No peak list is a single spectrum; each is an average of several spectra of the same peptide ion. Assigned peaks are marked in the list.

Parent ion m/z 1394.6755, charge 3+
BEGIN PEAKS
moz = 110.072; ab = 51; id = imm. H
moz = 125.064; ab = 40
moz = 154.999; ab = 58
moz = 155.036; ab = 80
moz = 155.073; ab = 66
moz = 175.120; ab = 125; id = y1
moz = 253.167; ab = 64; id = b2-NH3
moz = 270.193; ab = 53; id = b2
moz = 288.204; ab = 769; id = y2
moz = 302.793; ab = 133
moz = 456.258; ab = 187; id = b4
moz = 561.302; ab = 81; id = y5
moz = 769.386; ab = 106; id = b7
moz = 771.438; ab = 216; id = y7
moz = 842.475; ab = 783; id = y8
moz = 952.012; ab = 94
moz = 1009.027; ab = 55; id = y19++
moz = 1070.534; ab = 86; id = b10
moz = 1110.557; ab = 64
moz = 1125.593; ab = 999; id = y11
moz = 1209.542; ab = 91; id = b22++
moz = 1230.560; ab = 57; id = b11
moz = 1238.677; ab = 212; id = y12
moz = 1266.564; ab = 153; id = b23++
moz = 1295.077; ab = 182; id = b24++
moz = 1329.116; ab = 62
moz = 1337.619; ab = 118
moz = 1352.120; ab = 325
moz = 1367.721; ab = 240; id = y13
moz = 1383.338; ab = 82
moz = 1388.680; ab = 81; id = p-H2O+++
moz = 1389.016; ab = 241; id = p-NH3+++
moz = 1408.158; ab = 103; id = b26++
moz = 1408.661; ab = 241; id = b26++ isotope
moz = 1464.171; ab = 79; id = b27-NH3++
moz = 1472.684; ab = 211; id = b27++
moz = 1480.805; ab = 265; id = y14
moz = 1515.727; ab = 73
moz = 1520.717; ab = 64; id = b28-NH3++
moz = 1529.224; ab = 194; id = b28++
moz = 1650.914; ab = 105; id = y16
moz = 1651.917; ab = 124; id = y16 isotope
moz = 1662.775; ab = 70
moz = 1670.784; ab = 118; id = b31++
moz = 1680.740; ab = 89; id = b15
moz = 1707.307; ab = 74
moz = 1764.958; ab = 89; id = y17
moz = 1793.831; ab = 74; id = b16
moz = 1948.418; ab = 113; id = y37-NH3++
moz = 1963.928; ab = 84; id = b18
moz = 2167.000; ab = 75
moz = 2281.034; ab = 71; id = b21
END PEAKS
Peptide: LRGEPSEGMLC(cam)SFSELGISDDHNGIIELPADAPIGTDIR (confidence 0.99)
PTMs: carbamidomethylation on C11
Chemical formula: C178H285N49O63S2
Order not fixed by the main ion series: L1-R2, G3-E4, P5-E7, G8-L10, S12-E15, G17-I18, S19-D20, P29-D31, P33-I34, G35-D37

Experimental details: Taxon: Escherichia coli. Fragmentation method: HCD.